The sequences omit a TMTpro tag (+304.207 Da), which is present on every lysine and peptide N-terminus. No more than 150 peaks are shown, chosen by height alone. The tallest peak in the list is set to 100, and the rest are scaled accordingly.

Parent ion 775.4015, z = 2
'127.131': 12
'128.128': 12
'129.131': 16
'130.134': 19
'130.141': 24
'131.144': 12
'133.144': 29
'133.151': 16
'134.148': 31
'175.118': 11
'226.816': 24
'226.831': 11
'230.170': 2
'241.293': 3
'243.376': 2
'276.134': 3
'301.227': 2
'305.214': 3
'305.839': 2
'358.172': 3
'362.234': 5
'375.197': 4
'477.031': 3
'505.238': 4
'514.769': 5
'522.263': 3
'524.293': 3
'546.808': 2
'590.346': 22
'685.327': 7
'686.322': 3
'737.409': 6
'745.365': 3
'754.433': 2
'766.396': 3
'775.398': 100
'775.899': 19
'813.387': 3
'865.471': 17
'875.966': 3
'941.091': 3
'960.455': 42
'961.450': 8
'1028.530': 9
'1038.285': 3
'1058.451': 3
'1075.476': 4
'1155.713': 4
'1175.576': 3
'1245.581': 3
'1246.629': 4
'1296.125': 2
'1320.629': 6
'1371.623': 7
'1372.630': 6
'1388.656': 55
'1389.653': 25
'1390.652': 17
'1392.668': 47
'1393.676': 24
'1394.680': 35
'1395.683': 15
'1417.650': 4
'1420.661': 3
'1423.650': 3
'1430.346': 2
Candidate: GIDFQYFAER, 0.99
Formula: C66[13C]7H105N15[15N]2O20; Theoretical neutral mass: 1548.7897 Da; Intensity explained: 57%; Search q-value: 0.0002; Measured neutral mass: 1548.788 Da
Ion assignments: 775.398 is parent++; 960.455 is y(7)+; 134.148 is reporter; 133.144 is reporter; 130.141 is reporter; 590.346 is b(3)+; 130.134 is reporter; 775.899 is parent++ isotope; 865.471 is b(5)+; 133.151 is reporter; 129.131 is reporter; 128.128 is reporter; 127.131 is reporter; 131.144 is reporter; 175.118 is y(1)+; 1028.530 is b(6)+; 961.450 is y(7)+ isotope; 685.327 is y(5)+; 737.409 is b(4)+; 362.234 is b(1)+; 1075.476 is y(8)+; 375.197 is y(3)+; 1246.629 is b(8)+; 505.238 is y(4)-NH3+; 766.396 is parent-H2O++; 813.387 is y(6)+; 522.263 is y(4)+; 358.172 is y(3)-NH3+; 1058.451 is y(8)-NH3+; 305.214 is intact tag

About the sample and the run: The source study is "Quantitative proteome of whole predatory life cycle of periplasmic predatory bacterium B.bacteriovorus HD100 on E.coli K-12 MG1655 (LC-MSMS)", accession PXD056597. Sample from Bdellovibrio bacteriovorus HD100. Recorded for this sample: strain: HD100 and K-12 MG1655; material: cell pellet; genotype: wild type; medium: Ca/HEPES buffer. Protease for the digest: trypsin. The peptides were measured on Orbitrap Fusion Lumos.